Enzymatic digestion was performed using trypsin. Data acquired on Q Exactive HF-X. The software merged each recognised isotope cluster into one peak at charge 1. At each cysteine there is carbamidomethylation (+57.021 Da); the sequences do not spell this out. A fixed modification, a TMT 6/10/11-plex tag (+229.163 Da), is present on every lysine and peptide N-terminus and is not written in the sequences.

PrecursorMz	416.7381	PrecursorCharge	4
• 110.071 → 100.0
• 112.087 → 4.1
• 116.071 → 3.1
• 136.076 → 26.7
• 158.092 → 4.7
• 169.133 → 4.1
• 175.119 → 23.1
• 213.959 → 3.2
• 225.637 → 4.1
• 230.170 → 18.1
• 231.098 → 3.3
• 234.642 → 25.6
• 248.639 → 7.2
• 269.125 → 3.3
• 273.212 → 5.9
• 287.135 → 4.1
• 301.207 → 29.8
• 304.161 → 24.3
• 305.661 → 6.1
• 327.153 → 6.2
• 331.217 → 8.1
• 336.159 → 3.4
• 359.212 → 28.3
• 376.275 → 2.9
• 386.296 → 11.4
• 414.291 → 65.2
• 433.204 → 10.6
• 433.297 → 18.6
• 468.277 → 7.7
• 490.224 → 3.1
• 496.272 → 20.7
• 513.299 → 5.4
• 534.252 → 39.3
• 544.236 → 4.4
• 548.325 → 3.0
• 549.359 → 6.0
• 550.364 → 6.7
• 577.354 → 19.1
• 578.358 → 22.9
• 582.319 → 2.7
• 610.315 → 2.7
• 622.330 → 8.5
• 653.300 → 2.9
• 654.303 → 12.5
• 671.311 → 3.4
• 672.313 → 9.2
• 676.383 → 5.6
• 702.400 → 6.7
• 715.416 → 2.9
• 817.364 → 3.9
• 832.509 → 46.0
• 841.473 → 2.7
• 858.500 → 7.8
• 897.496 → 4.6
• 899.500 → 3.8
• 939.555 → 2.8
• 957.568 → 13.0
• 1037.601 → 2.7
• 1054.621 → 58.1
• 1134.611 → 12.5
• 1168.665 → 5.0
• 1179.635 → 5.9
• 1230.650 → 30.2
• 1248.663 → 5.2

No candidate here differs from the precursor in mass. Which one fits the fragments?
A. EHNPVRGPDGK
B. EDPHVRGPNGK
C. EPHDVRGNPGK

The answer is EHNPVRGPDGK, option A.

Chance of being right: 99%
Peak assignments: imm H = 110.07, imm R-NH3 = 112.09, whole tag = 230.17, b2^2 = 248.64, b3^2 = 305.66, a1 = 331.22, b1 = 359.21, y1 = 376.28, y2 = 433.30, a2 = 468.28, b2 = 496.27, y3 = 548.33, a3 = 582.32, b3 = 610.32, int PVRGPD = 622.33, y5 = 702.40, y6-NH3 = 841.47, y6 = 858.50, y7-H2O = 939.56, y7 = 957.57, y8-NH3 = 1037.60, y8 = 1054.62, y9 = 1168.67